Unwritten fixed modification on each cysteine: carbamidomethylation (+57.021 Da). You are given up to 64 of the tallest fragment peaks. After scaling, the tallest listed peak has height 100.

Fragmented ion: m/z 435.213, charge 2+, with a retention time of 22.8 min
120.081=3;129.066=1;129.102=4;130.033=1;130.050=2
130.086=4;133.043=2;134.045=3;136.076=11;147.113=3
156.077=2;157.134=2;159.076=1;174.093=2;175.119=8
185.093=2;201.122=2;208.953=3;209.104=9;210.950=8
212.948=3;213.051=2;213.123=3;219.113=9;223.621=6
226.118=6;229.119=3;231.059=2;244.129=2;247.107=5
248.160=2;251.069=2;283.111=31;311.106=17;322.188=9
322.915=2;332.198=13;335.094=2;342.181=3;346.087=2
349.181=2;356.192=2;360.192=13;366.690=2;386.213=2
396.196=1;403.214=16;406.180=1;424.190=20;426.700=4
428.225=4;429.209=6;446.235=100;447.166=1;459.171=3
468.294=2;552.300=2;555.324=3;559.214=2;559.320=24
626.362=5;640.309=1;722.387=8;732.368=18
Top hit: M(+15.99)YIPSSR, 99%
Mods: oxidation on M1 | Matched intensity: 64% | Protein: Inactive AA13 family lytic polysaccharide monooxygenase (AA13, Q2U8Y3) | Protein positions: 50-56 | Organism: Aspergillus oryzae | Neutral mass: 868.411 Da | Specificity: one end was not made by the enzyme
Ions assigned: immonium Y (136.076) | y1 (175.119) | int(PS) (185.093) | y4^2 (223.621) | b2-CH4SO (247.107) | a2 (283.111) | b2 (311.106) | y3 (349.181) | b3-CH4SO (360.192) | a3 (396.196) | parent-CH4SO^2 (403.214) | b3-H2O (406.180) | b3 (424.190) | parent-NH3^2 (426.700) | y4-H2O (428.225) | y4-NH3 (429.209) | y4 (446.235) | y5 (559.320) | y6 (722.387)

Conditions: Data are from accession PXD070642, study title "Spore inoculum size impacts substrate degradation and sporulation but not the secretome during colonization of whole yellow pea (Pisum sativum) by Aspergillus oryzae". Species listed for the study: Lathyrus oleraceus and Aspergillus oryzae RIB40. Proteins were digested with trypsin. Note that the instrument was Orbitrap Exploris 480.